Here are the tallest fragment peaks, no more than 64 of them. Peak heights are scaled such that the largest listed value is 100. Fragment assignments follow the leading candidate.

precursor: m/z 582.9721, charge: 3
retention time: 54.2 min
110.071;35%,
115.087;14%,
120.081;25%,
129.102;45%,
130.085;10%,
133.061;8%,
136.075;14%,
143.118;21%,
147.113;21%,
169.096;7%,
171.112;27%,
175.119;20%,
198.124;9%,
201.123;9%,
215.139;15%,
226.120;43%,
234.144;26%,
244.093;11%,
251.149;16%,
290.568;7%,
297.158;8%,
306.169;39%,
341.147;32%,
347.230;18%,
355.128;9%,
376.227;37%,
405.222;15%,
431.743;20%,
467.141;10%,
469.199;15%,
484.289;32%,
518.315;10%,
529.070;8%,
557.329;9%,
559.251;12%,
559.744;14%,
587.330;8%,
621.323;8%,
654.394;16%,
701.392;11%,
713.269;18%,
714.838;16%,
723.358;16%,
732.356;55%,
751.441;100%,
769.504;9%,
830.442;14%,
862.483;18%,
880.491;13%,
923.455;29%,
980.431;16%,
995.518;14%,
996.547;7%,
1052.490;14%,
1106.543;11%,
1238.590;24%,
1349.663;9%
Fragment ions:
y(1)+	147.11
y(2)+	234.14
y(3)+	347.23
y(4)+	484.29
y(6)+	654.39
y(7)+	751.44
y(7)++	376.23
y(8)+	880.49
y(9)+	995.52
y(11)+	1238.59
y(13)++	732.36
b(2)+	171.11
y(1)-H2O+	129.10
y(1)-NH3+	130.09
y(8)-H2O+	862.48
y(8)-H2O++	431.74
y(10)-NH3+	1106.54
y(13)-H2O++	723.36
a(2)+	143.12
internal PQ-CO	198.12
internal LS	201.12
internal PQ	226.12
internal QD	244.09
internal LH	251.15
internal PQD	341.15
internal PGLH	405.22
internal PQDQDE	713.27
H immonium	110.07
Rank 1: LGLPQDQDEPGLHLSK (prob. 0.99)
Mods: none
Elemental formula: C76H123N21O26
Monoisotopic mass: 1745.8948 Da
Error: -0.2 ppm
Share of listed intensity explained: 65%
Bonds covered: 11 of 15
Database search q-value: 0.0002
Protein match: Specifically androgen-regulated gene protein (SARG, Q9BW04)
Taxon: Homo sapiens
Neutral mass: 1745.894 Da

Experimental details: Organism: Homo sapiens. Experimental condition: material: laser-microdissected kidney biopsy tissue (FFPE); clinical group: idiopathic nephrotic syndrome. The digest was prepared with trypsin. The mass spectrometer used was Orbitrap Exploris 480, with HCD as the fragmentation method.